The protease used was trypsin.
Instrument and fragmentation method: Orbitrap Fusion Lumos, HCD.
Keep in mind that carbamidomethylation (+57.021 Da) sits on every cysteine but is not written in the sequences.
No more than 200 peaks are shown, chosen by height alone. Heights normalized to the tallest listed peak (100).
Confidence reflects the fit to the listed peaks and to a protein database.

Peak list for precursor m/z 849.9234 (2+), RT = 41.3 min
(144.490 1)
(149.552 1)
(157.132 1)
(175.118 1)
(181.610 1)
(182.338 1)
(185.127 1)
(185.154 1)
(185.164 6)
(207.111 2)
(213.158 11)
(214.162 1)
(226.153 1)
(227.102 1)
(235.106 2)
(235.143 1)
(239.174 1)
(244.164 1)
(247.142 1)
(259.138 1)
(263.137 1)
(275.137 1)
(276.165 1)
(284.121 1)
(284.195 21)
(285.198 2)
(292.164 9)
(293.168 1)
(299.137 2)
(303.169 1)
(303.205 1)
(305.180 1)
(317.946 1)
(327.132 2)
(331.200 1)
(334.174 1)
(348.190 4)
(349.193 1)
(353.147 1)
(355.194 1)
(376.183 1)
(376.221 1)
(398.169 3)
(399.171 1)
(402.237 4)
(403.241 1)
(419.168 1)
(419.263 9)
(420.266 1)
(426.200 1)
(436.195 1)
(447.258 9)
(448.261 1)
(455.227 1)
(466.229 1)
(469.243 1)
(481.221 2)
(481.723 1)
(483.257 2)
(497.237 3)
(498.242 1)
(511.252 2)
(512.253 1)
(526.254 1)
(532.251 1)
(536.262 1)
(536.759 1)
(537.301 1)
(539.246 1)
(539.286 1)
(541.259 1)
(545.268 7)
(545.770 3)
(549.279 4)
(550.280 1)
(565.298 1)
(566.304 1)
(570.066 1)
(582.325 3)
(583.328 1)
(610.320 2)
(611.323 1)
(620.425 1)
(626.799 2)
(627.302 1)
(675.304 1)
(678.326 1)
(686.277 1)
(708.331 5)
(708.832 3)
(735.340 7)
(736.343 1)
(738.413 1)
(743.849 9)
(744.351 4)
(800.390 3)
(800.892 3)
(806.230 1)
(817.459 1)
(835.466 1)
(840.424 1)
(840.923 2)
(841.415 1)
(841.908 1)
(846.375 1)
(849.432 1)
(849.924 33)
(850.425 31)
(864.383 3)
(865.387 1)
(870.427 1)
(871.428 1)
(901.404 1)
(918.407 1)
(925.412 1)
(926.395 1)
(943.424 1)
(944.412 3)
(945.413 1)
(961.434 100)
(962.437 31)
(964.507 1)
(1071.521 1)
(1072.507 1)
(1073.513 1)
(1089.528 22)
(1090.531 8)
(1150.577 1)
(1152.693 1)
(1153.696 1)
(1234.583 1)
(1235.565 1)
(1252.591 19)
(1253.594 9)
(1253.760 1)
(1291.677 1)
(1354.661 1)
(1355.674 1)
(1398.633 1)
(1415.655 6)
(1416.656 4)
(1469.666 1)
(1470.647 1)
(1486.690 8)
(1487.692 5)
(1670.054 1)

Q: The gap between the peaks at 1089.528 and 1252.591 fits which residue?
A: The residue matching the gap of 163.063 is tyrosine (Y), residue mass 163.063.

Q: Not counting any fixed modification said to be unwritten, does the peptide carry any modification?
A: No modifications to list.

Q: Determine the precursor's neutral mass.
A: 1697.832 Da, calculated as (m/z − 1.00728) × 2.

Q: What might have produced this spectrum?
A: VLAYYKPEGELCTR
Confidence: confident, 99%

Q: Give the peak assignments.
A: 175.118 (y1 +R), 276.165 (y2 +T), 436.195 (y3 +C), 549.279 (y4 +L), 678.326 (y5 +E), 735.340 (y6 +G), 864.383 (y7 +E), 961.434 (y8 +P), 481.221 (y8(2+)), 1089.528 (y9 +K), 545.268 (y9(2+)), 1252.591 (y10 +Y), 626.799 (y10(2+)), 1415.655 (y11 +Y), 708.331 (y11(2+)), 1486.690 (y12 +A), 743.849 (y12(2+)), 800.390 (y13(2+) +L), 213.158 (b2 +VL), 284.195 (b3 +A), 447.258 (b4 +Y), 610.320 (b5 +Y), 738.413 (b6 +K), 835.466 (b7 +P), 964.507 (b8 +E), 1150.577 (b10 +GE), 259.138 (y2-NH3), 419.168 (y3-NH3), 532.251 (y4-NH3), 846.375 (y7-H2O), 943.424 (y8-H2O), 944.412 (y8-NH3), 1071.521 (y9-H2O), 1072.507 (y9-NH3), 536.262 (y9-H2O(2+)), 1234.583 (y10-H2O), 1235.565 (y10-NH3), 1398.633 (y11-NH3), 1469.666 (y12-NH3), 817.459 (b7-H2O), 185.164 (a2), 419.263 (a4), 582.325 (a5), 840.923 (parent-H2O(2+)), 849.924 (parent(2+)), 157.132 (internal-LA-CO), 185.127 (internal-LA), 207.111 (internal-AY-CO), 226.153 (internal-KP), 227.102 (internal-PE), 235.106 (internal-AY), 284.121 (internal-PEG), 292.164 (internal-YK), 299.137 (internal-YY-CO), 327.132 (internal-YY), 348.190 (internal-LAY), 355.194 (internal-KPE), 398.169 (internal-AYY), 455.227 (internal-YYK), 511.252 (internal-LAYY), 686.277 (internal-PEGELC), 214.162 (b2 13C), 285.198 (b3 13C), 293.168 (internal-YK 13C), 349.193 (internal-LAY 13C), 399.171 (internal-AYY 13C), 420.266 (a4 13C), 448.261 (b4 13C), 481.723 (y8(2+) 13C), 512.253 (internal-LAYY 13C), 536.759 (y9-H2O(2+) 13C), 545.770 (y9(2+) 13C), 550.280 (y4 13C), 583.328 (a5 13C), 611.323 (b5 13C), 627.302 (y10(2+) 13C), 708.832 (y11(2+) 13C), 736.343 (y6 13C), 744.351 (y12(2+) 13C), 800.892 (y13(2+) 13C), 850.425 (parent(2+) 13C), 865.387 (y7 13C), 945.413 (y8-NH3 13C), 962.437 (y8 13C), 1073.513 (y9-NH3 13C), 1090.531 (y9 13C), 1253.594 (y10 13C), 1416.656 (y11 13C), 1487.692 (y12 13C)